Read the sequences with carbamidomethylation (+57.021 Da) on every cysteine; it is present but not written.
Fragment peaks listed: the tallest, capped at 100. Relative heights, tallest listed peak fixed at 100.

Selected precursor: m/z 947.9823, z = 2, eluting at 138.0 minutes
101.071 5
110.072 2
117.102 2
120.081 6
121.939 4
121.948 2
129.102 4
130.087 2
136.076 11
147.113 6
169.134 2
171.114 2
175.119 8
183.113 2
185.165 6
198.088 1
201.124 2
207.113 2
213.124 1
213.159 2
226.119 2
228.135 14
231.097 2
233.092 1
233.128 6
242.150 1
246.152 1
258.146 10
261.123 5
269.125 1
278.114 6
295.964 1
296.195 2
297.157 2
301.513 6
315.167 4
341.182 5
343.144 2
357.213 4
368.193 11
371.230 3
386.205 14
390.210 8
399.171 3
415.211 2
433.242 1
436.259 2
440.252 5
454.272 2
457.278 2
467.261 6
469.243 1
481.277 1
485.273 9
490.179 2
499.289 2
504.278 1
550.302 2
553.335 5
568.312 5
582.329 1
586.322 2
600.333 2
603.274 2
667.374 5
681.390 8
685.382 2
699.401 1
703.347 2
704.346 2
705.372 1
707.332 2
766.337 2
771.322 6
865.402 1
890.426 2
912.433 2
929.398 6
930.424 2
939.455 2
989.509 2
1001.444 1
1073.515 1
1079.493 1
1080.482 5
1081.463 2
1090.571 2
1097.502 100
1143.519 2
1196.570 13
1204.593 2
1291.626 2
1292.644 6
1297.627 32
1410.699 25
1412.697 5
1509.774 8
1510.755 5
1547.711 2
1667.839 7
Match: VQSAVITVPAYFNDSQR - highly likely, 90%
PTMs: none
Molecular formula: C84H131N23O27
Intensity explained: 64%
Precursor neutral mass: 1893.950 Da
Residues the ladder does not order: V1-Q2, P9-D14, S15-Q16
Matched peaks: 101.07 = imm(Q), 120.08 = imm(F), 136.08 = imm(Y), 171.11 = int AV, 175.12 = y1, 183.11 = int TV-H2O, 185.17 = int VI-CO, 201.12 = int TV, 213.16 = int VI, 228.14 = b2, 258.15 = int SAV, 297.16 = b3-H2O, 315.17 = b3, 368.19 = b4-H2O, 371.23 = int SAVI, 386.21 = b4, 390.21 = y3, 457.28 = a5, 467.26 = b5-H2O, 485.27 = b5, 681.39 = b7-H2O, 699.40 = b7, 1079.49 = y9-H2O, 1080.48 = y9-NH3, 1097.50 = y9, 1196.57 = y10, 1297.63 = y11, 1410.70 = y12, 1509.77 = y13, 1667.84 = y15

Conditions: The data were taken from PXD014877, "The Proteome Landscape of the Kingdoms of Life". Sample details: organism: Gallus gallus; fraction: high-pH fraction 7. Proteins were digested with trypsin. Peptides were fragmented with HCD and the spectra were recorded on Q Exactive.